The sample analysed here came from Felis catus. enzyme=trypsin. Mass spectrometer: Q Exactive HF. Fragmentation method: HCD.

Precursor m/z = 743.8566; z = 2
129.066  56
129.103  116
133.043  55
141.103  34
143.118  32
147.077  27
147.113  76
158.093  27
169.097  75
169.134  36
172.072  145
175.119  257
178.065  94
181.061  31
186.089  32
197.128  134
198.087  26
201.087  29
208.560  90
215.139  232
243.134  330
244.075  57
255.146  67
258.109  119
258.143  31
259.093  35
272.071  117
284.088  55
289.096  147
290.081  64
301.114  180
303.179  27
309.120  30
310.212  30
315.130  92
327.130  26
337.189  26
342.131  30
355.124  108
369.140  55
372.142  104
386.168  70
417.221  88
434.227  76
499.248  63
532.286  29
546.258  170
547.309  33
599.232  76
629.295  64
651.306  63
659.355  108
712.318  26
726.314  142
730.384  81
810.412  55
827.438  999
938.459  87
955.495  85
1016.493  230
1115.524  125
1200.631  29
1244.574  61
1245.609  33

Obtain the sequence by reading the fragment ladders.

The precursor sits at m/z 743.8566 with charge 2+, so the neutral mass is 1485.699 Da.

y series, reading in from the C-terminus, initial value water plus a proton (19.018):
y1 175.119: +156.101 = R
y2 303.179: +128.060 = Q
y3 417.221: +114.042 = N
y4 546.258: +129.037 = E
y5 659.355: +113.097 = L/I
y6 730.384: +71.029 = A
y7 827.438: +97.054 = P
y8 955.495: +128.057 = Q
y9 1115.524: +160.029 = C(+57.02)
y10 1244.574: +129.050 = E
MH+ - last y ion: 242.13 = possibly E + L/I, or K + N

Partial sequence: [gap 242.13]EC(cam)QPALENQR. Leu and Ile weigh the same, so both are written L.

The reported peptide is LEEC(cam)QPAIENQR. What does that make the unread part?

LE weighs 242.127, for the gap of 242.13.
The peptide's calculated mass is 1485.688 Da.

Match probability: 99%
Assignments:
mz,ion
133.04,immonium C(cam)
141.10,PA-CO internal
158.09,y1-NH3
169.10,PA internal
175.12,y1
215.14,a2
243.13,b2
259.09,EE internal
272.07,EC(cam)-H2O internal
289.10,C(cam)Q internal
290.08,EC(cam) internal
303.18,y2
417.22,y3
546.26,y4
659.36,y5
730.38,y6
810.41,y7-NH3
827.44,y7
938.46,y8-NH3
955.50,y8
1115.52,y9
1244.57,y10